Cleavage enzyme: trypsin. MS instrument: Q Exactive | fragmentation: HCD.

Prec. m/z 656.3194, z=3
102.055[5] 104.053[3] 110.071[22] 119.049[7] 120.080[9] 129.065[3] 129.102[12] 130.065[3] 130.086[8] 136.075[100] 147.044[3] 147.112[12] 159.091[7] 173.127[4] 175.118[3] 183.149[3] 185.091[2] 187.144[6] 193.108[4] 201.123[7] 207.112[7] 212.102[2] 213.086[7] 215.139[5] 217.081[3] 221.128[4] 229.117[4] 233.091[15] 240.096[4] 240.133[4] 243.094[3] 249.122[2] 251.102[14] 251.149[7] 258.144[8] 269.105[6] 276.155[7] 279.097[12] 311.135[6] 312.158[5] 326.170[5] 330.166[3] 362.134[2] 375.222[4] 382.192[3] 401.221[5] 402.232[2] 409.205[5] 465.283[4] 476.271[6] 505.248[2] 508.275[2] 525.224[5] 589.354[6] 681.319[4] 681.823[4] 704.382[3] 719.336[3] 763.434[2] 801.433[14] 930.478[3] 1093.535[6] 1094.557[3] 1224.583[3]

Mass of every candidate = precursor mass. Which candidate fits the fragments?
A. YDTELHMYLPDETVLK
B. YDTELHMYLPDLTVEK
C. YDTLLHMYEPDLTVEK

Answer C: YDTLLHMYEPDLTVEK. Matched b and y ions by option: 6 for A, 9 for B and 13 for C.

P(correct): 0.99
Fragment assignments: 102.055 = Imm-E, 104.053 = Imm-M, 110.071 = Imm-H, 129.102 = y1-H2O, 130.086 = y1-NH3, 136.075 = Imm-Y, 147.112 = y1, 173.127 = internal TV-CO, 185.091 = internal PD-CO, 187.144 = internal TL-CO, 201.123 = internal TV, 213.086 = internal PD, 215.139 = internal TL, 217.081 = internal DT, 229.117 = internal DL, 251.102 = a2, 251.149 = internal LH, 258.144 = y2-H2O, 269.105 = internal HM, 276.155 = y2, 279.097 = b2, 326.170 = internal PDL, 330.166 = internal DTL, 362.134 = b3-H2O, 375.222 = y3, 382.192 = internal LHM, 401.221 = y7 2+, 465.283 = internal TLLH, 476.271 = y4, 589.354 = y5, 681.319 = y11 2+, 681.823 = y11 2+ iso1, 704.382 = y6, 801.433 = y7, 930.478 = y8, 1093.535 = y9, 1224.583 = y10